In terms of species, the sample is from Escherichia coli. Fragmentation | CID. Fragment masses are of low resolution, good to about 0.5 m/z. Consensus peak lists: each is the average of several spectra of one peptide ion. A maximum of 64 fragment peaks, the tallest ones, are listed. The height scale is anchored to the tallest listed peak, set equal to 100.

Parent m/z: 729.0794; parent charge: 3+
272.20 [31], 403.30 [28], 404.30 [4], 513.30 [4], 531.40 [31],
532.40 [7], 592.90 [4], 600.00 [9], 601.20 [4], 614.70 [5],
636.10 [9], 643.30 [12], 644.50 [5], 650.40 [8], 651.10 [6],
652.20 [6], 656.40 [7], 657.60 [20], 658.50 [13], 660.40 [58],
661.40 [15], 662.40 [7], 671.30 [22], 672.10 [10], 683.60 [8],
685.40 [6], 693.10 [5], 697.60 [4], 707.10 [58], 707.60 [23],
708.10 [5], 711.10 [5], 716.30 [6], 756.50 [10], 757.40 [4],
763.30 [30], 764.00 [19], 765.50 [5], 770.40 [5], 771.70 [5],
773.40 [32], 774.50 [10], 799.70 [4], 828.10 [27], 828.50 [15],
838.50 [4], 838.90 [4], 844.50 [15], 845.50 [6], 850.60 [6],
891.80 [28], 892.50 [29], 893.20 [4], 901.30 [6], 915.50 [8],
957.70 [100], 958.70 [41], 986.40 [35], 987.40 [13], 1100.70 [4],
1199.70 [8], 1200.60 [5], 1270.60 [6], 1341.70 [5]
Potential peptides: {"ITPVVFIMKAVAAALEQMPR": "near certain, 99%"}
Formula: C100H169N25O25S2; Share of listed intensity explained: 66%; Bonds covered: 12 of 19; Source protein: Dihydrolipoyllysine-residue acetyltransferase component of pyruvate dehydrogenase complex (aceF, P06959); Species: Escherichia coli; Order not shown by the fragments: I1-V5, M8-A10, P19-R20
Marked peaks:
| m/z | ion |
|---|---|
| 272.20 | y2 |
| 403.30 | y3 |
| 531.40 | y4 |
| 660.40 | y5 |
| 773.40 | y6 |
| 844.50 | y7 |
| 915.50 | y8 |
| 838.50 | y15^2+ |
| 657.60 | b6 |
| 770.40 | b7 |
| 1100.70 | b10 |
| 1199.70 | b11 |
| 636.10 | b12^2+ |
| 1341.70 | b13 |
| 671.30 | b13^2+ |
| 707.10 | b14^2+ |
| 763.30 | b15^2+ |
| 828.10 | b16^2+ |
| 892.50 | b17^2+ |
| 957.70 | b18^2+ |
| 513.30 | y4-18 |
| 643.30 | y12^2+ or y5-17 |
| 986.40 | y18^2+ or y9 |
| 404.30 | y3 M+1 |
| 532.40 | y4 M+1 |
| 661.40 | y5 M+1 |
| 774.50 | y6 M+1 |
| 845.50 | y7 M+1 |
| 1200.60 | b11 M+1 |